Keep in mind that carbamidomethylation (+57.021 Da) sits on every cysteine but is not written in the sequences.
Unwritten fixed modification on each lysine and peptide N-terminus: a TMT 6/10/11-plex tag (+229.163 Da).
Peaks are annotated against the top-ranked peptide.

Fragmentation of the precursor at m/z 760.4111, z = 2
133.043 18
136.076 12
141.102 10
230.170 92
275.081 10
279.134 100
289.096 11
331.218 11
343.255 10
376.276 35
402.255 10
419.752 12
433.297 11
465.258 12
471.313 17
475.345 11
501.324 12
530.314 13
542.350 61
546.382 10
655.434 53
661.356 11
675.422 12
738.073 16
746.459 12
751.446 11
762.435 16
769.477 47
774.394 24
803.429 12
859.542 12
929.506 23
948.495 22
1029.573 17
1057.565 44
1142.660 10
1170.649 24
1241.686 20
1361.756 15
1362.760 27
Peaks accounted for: y2 279.134; b3 471.313; b4 542.350; b5 655.434; b6 769.477; b7 929.506; b8 1057.565; b9 1170.649; b10 1241.686; a8 1029.573; a9 1142.660; int. NC 275.081; int. CQ 289.096; imm. C(cam) 133.043; imm. Y 136.076; tag ion 230.170
Candidate: AGLALNCQIAPY
How sure: almost certain, 99%
Formula: C65[13C]4H111N16[15N]O19S
Monoisotopic mass: 1518.8067 Da
Matched intensity: 62%
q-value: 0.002
Neutral mass: 1518.808 Da
Cleavage: one end was not made by the enzyme

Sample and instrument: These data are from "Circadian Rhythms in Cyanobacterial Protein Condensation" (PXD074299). The sample under study is from Synechococcus elongatus PCC 7942 = FACHB-805. Sample details: strain: PCC 7942; time: dusk; extract: insoluble pellet fraction. Digestion: trypsin. Run on Orbitrap Fusion Lumos, fragmented with HCD.